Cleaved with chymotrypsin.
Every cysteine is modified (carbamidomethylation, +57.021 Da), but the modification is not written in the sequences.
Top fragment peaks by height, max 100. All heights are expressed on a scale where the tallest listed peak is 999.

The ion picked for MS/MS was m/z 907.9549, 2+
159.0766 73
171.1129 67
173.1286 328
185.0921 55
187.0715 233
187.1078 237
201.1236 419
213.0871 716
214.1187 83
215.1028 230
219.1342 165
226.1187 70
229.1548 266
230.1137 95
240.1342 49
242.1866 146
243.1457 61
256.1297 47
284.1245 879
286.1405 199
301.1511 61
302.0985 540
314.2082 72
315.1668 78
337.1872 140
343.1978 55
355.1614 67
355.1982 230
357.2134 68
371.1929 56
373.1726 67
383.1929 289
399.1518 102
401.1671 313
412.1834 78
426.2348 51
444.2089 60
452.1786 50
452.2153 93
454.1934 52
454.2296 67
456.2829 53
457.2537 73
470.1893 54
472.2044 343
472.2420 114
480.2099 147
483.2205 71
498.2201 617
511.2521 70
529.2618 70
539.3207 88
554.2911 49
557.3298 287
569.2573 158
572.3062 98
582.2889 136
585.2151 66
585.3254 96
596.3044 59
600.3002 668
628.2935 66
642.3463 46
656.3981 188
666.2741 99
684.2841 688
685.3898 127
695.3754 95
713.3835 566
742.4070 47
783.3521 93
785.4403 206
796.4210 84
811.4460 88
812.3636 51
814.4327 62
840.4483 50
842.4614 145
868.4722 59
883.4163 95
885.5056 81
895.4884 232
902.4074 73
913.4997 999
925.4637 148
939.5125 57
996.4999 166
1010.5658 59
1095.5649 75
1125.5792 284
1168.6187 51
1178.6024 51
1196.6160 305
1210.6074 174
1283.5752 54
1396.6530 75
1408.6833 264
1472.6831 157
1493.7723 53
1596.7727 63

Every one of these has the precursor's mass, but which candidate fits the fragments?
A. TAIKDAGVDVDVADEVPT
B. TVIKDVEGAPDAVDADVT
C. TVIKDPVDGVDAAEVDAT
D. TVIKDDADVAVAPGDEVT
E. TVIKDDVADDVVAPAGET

Select B (TVIKDVEGAPDAVDADVT). Matching b and y ions: 0 for A, 13 for B, 5 for C, 5 for D and 4 for E.

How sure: 0.99
Marked peaks:
b9	913.4997
internal APD	284.1245
internal PDAVD	498.2201
internal DAD	302.0985
b2	201.1236
a2	173.1286
internal DVEG	401.1671
b12	1196.6160
internal PDAV	383.1929
b5	557.3298
b11	1125.5792
b9-H2O	895.4884
b7	785.4403
internal VEG	286.1405
b6	656.3981
y2	219.1342
internal PDAVDA	569.2573
b8	842.4614
internal KDVE	472.2420
b5-H2O	539.3207
a9	885.5056
y9	902.4074
b9²⁺	457.2537
b3	314.2082
internal GAP	226.1187
internal IKD	357.2134
internal EGAP	355.1614
b16	1596.7727
internal KDV	343.1978
internal VIKD	456.2829
b12-H2O	1178.6024
a12	1168.6187
b11-H2O²⁺	554.2911